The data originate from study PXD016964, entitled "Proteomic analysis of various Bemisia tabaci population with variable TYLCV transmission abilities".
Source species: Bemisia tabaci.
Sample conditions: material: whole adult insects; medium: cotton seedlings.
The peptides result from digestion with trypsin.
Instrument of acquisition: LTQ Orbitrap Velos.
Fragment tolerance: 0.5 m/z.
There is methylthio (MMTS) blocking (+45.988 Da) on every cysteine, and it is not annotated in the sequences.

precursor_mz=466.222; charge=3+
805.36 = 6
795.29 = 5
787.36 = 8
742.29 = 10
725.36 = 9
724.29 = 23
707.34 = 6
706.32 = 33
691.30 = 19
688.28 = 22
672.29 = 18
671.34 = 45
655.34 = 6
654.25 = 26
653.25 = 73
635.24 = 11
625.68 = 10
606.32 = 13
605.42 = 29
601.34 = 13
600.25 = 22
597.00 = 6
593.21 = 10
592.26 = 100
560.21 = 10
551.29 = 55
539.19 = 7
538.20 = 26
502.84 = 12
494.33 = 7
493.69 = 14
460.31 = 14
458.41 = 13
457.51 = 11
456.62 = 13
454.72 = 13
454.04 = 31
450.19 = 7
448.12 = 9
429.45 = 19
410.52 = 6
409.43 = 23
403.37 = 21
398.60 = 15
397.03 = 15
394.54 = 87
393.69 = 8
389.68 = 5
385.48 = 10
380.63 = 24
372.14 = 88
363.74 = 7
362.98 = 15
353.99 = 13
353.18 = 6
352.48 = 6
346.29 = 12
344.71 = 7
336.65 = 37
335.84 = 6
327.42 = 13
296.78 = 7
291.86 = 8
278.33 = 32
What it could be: {"RFDDATVQADMK": 0.99}
Formula: C58H93N17O21S
Calculated monoisotopic mass: 1395.6453 Da
Explained intensity: 31%
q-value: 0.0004
From protein: Heat shock 70 kDa protein cognate 4 (hsp70, Q45XA6)
Location: 77-88
Species: Bemisia tabaci
Order taken from the database: R1-T6, Q8-A9, M11-K12
Assigned peaks: y2+ 278.33, y5+ 592.26, y5++ 296.78, y6+ 691.30, y6++ 346.29, b6+ 706.32, b7+ 805.36, b7++ 403.37, b9++ 502.84, b10++ 560.21, b6-H2O+ 688.28, b6-H2O++ 344.71, b7-H2O+ 787.36, b8-H2O++ 458.41, b10-H2O++ 551.29, precursor-H2O+++ 460.31, y5+ 13C 593.21, b6+ 13C 707.34